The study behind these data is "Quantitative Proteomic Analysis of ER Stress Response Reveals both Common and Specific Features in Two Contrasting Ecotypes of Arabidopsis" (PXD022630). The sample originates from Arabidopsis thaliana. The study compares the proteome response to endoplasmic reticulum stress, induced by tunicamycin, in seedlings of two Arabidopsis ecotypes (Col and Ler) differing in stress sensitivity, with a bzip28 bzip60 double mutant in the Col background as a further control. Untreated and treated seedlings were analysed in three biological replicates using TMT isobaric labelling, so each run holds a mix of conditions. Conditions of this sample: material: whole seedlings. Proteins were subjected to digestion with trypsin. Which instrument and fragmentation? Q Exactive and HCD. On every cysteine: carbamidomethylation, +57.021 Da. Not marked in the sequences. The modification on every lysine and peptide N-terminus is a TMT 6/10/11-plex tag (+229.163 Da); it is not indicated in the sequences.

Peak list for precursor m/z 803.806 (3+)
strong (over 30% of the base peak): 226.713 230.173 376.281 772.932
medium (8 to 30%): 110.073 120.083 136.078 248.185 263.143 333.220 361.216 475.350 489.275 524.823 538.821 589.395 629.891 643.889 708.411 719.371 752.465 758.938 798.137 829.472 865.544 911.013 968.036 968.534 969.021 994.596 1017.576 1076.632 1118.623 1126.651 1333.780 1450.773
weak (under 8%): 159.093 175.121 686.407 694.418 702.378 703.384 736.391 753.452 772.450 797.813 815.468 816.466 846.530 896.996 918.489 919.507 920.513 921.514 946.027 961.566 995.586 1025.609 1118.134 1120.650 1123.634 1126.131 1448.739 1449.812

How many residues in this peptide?
The peptide has 14 residues.

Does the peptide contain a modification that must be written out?
No reportable modification.

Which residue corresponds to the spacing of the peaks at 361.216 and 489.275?
The distance between the peaks is 128.059, which fits the residue mass of glutamine (Q), 128.059.

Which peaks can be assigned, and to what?
376.281 is y1, 475.350 is y2, 589.395 is y3, 752.465 is y4, 865.544 is y5, 994.596 is y6, 1123.634 is y7, 1333.780 is y9, 361.216 is b1, 489.275 is b2, 719.371 is b4, 1076.632 is b5, 538.821 is b5++, 643.889 is b7++, 708.411 is b8++, 772.932 is b9++, 829.472 is b10++, 911.013 is b11++, 968.036 is b12++, 1017.576 is b13++, 333.220 is a1, 797.813 is precursor-H2O+++, 798.137 is precursor-NH3+++, 136.078 is Y immonium, 230.173 is whole tag, 968.534 is b12++ M+1, 969.021 is b12++ M+2, 995.586 is y6 M+1

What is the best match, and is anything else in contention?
{"MQTEKPLEELYNVK": "secure"}

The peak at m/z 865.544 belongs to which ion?
The peak at m/z 865.544 comes from y5, that is, the last 5 residues (LYNVK), charge 1+.

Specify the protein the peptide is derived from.
(S)-ureidoglycine aminohydrolase cupin domain-containing protein (Q8LCZ1), residues 34 to 47; number of other genes with the same peptide: 4.